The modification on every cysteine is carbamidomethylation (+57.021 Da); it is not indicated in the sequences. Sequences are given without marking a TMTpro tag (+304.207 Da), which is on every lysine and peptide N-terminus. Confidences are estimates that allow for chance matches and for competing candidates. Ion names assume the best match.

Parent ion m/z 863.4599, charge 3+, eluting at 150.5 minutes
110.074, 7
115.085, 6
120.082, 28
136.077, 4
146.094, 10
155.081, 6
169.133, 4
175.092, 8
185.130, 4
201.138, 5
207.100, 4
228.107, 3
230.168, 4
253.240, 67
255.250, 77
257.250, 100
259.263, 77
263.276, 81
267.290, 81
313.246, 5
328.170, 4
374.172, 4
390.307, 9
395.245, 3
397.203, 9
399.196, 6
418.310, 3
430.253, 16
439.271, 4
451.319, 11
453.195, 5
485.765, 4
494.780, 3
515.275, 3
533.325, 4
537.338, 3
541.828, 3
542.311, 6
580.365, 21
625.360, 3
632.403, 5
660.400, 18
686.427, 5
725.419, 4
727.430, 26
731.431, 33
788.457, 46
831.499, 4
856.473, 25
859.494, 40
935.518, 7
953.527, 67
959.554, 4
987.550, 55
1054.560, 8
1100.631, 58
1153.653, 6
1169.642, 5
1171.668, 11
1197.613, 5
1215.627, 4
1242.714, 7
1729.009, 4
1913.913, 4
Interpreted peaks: [(451.319, "y(1)"), (580.365, "y(2)"), (727.430, "y(3)"), (856.473, "y(4)"), (953.527, "y(5)"), (1215.627, "y(7)"), (660.400, "b(3)"), (731.431, "b(4)"), (788.457, "b(5)"), (859.494, "b(6)"), (987.550, "b(7)"), (1100.631, "b(8)"), (1171.668, "b(9)"), (1242.714, "b(10)"), (935.518, "y(5)-18"), (1197.613, "y(7)-18"), (1153.653, "b(9)-18"), (390.307, "a(1)"), (632.403, "a(3)"), (831.499, "a(6)"), (959.554, "a(7)"), (185.130, "internal IA"), (374.172, "internal FPE"), (120.082, "imm. F")]
What it could be:
#1 LNQAGAQIAAMDFPEFEK (confidence 0.99)
Elemental formula: C104[13C]14H184N24[15N]4O34S; Monoisotopic mass: 2587.3602 Da; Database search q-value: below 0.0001; Taxon: Cricetulus griseus; Precursor neutral mass: 2587.358 Da; Residues whose order the peaks leave open: L1-Q3, D12-F13

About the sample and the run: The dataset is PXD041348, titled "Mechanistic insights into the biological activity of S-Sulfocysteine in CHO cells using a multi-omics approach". The biological source of the sample is Cricetulus griseus. Recorded for this sample: run type: fraction series; strain: CHO-K1 GS; material: cells; extract: tryptic peptides, high pH reversed-phase fraction; fraction: fraction 3. Proteolytic enzyme: trypsin. Analysis was carried out on timsTOF Pro.